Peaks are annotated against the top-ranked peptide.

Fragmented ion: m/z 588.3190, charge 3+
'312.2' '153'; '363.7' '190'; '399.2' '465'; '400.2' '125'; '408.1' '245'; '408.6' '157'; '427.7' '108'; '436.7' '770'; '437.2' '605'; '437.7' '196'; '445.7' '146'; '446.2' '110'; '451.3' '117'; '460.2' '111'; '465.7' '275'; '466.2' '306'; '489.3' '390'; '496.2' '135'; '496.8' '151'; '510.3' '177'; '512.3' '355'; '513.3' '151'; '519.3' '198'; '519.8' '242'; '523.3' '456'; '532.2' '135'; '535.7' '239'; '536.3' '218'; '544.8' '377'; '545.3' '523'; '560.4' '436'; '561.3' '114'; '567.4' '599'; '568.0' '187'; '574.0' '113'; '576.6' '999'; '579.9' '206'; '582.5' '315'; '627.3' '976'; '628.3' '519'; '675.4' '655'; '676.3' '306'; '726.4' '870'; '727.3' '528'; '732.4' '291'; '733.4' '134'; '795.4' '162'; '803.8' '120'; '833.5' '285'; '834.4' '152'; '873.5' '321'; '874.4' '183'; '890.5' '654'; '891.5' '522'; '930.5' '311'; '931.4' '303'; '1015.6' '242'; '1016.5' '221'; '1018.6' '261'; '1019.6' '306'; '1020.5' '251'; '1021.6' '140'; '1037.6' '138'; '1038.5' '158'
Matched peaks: y2 +HR 312.2, y3 +S 399.2, y4 +L 512.3, y5 +D 627.3, y6 +V 726.4, y7 +F 873.5, y7++ 437.2, y8 +G 930.5, y8++ 466.2, y10++ +GT 544.8, b2 +[TMTpro]-AL 489.3, b3 +A 560.4, b4 +D 675.4, b5 +G 732.4, b6 +T 833.5, b7 +G 890.5, b7++ 445.7, b8 +F 1037.6, b8++ 519.3, b13++ 795.4, b8-H2O++ 510.3, y6++ or y10+++ 363.7, p-H2O+++ 582.5, y3 isotope 400.2, y4 isotope 513.3, b3 isotope 561.3, y5 isotope 628.3, b4 isotope 676.3, y6 isotope 727.3, b5 isotope 733.4, b6 isotope 834.4, y7 isotope 874.4
Ranking:
- [TMTpro]-ALADGTGFVDLSHR | 99%
PTMs: a TMTpro tag on the N-terminus
Chemical formula: C71[13C]7H124N20[15N]2O24
Calculated mass: 1761.9334 Da
Matched intensity: 55%
Bond coverage: 12 of 13
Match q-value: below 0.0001
Protein's organism: Streptomyces formicae
Observed mass: 1761.935 Da
Residues the ladder does not order: A1-L2

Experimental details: Origin (species): Streptomyces formicae. Conditions of this sample: material: whole-cell biomass; medium: SFM agar; time: 5 days growth. The digestion used trypsin. The instrument was Orbitrap Eclipse, and the fragmentation method was CID. Fragments were measured at unit resolution, so match them within 0.5 m/z.